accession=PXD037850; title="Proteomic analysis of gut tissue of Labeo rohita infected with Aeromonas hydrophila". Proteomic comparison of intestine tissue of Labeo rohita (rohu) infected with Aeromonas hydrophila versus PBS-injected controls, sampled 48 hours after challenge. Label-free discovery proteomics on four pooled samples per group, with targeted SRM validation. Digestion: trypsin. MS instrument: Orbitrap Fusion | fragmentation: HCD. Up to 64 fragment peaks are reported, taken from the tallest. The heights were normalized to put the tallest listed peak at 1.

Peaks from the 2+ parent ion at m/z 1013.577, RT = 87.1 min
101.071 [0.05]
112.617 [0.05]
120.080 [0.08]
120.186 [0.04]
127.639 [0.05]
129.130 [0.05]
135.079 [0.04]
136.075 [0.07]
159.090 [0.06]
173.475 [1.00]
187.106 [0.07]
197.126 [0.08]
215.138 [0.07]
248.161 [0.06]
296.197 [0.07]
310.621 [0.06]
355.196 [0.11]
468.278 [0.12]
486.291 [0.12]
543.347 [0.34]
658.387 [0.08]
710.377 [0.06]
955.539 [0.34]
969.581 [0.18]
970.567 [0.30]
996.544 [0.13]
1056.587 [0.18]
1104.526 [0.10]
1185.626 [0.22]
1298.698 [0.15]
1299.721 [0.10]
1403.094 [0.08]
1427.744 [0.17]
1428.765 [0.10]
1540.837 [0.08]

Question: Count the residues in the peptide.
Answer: A total of 19 residues.

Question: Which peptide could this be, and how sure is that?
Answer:
* ITASLLELETPVTDPVVTK, probability 90%

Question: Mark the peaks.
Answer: 543.347 = y(5), 955.539 = y(9), 1185.626 = y(11), 1056.587 = y(10), 1427.744 = y(13), 1298.698 = y(12), 468.278 = b(5)-H2O, 486.291 = b(5), 355.196 = b(4)-H2O, 1540.837 = y(14), 197.126 = b(2)-H2O, 296.197 = int PVV, 215.138 = b(2), 248.161 = y(2)

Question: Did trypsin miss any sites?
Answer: Count: 0.

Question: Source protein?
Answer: Alpha-2-macroglobulin-like protein (ROHU_006372, A0A498N081), residues 125 to 143; number of other genes with the same peptide: 6.